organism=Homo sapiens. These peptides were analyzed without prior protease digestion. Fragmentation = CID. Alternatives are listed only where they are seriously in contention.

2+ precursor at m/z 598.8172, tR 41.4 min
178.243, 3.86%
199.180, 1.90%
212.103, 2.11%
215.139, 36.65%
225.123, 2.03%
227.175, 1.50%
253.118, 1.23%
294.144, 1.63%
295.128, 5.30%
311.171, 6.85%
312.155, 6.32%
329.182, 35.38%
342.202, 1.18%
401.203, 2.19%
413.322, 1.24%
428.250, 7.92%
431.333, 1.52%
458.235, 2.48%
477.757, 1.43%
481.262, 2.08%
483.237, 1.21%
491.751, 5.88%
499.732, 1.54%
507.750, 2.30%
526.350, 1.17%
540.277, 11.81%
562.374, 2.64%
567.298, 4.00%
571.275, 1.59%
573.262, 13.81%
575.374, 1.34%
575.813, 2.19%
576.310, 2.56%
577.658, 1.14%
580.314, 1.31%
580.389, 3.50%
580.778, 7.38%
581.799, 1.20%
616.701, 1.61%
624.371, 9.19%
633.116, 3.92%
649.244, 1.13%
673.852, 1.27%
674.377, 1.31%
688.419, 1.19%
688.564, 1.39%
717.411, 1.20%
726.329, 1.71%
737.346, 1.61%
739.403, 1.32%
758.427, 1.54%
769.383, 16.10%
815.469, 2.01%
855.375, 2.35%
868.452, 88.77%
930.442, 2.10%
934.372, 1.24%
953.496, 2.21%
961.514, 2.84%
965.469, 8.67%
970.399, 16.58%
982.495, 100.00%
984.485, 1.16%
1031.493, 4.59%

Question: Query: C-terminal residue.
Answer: Residue: valine (V).

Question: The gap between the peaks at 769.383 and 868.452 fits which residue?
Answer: The spacing comes out at 99.069. That corresponds to valine (V), residue mass 99.068.

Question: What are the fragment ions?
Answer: 215.139 is y2, 329.182 is y3, 428.250 is y4, 624.371 is y6, 739.403 is y7, 953.496 is y9, 458.235 is b4, 573.262 is b5, 769.383 is b7, 868.452 is b8, 982.495 is b9, 491.751 is b9(2+), 540.277 is b10(2+), 311.171 is y3-H2O, 312.155 is y3-NH3, 965.469 is b9-NH3, 483.237 is b9-NH3(2+), 212.103 is internal NP

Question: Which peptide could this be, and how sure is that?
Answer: SRVDDPVVNPV (near certain, 99%)

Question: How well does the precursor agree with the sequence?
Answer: The calculated m/z equals 598.8171; accordingly, the error equals +0.1 ppm.

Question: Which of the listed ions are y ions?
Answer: y2, y3, y4, y6, y7 and y9.

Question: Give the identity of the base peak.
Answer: m/z 982.495, ion b9, the first 9 residues (SRVDDPVVN), charge 1+.